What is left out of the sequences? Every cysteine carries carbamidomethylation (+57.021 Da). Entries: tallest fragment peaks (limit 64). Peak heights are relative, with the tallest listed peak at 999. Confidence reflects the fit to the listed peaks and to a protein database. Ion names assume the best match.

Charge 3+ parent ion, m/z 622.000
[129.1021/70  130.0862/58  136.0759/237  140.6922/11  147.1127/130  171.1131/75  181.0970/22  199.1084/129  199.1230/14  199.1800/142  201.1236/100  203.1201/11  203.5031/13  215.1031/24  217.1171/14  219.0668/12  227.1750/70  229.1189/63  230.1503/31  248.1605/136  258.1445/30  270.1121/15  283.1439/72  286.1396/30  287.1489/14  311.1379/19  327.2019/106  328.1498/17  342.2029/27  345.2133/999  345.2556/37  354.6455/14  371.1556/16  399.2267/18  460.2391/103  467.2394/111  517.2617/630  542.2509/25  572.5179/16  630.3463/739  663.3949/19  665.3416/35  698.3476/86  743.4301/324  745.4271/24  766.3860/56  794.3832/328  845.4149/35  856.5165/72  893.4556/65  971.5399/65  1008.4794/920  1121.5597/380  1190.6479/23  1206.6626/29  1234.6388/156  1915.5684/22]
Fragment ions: 147.11 is y1 +K | 248.16 is y2 +T | 345.21 is y3 +P | 460.24 is y4 +D | 517.26 is y5 +G | 630.35 is y6 +L | 743.43 is y7 +L | 856.52 is y8 +L | 971.54 is y9 +D | 311.14 is b2 +YF | 467.24 is b3 +R | 665.34 is b5 +PT | 794.38 is b6 +E | 893.46 is b7 +V | 1008.48 is b8 +D | 1121.56 is b9 +L | 1234.64 is b10 +L | 129.10 is y1-H2O | 130.09 is y1-NH3 | 230.15 is y2-H2O | 327.20 is y3-H2O | 283.14 is a2 | 766.39 is a6 | 1206.66 is a10 | 171.11 is internal LG | 181.10 is internal PT-H2O | 199.11 is internal PT | 199.18 is internal LL-CO | 201.12 is internal EV-CO | 215.10 is internal VD | 227.18 is internal LL | 229.12 is internal EV | 270.11 is internal GDP | 286.14 is internal LGD | 328.15 is internal PTE | 342.20 is internal DLL | 371.16 is internal GDPT | 399.23 is internal LLGD | 542.25 is internal PTEVD | 136.08 is imm Y
Suggested sequence: YFRPTEVDLLLGDPTK (prob. 0.99)
Molecular formula: C86H134N20O26
Explained intensity: 94%
Backbone bonds with an ion: 13 of 15
Precursor neutral mass: 1862.978 Da
Residues the ladder does not order: Y1-F2, P4-T5

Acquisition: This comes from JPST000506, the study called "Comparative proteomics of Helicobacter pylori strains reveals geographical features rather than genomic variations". Conditions of this sample: organism: Helicobacter pylori. Protease used: trypsin.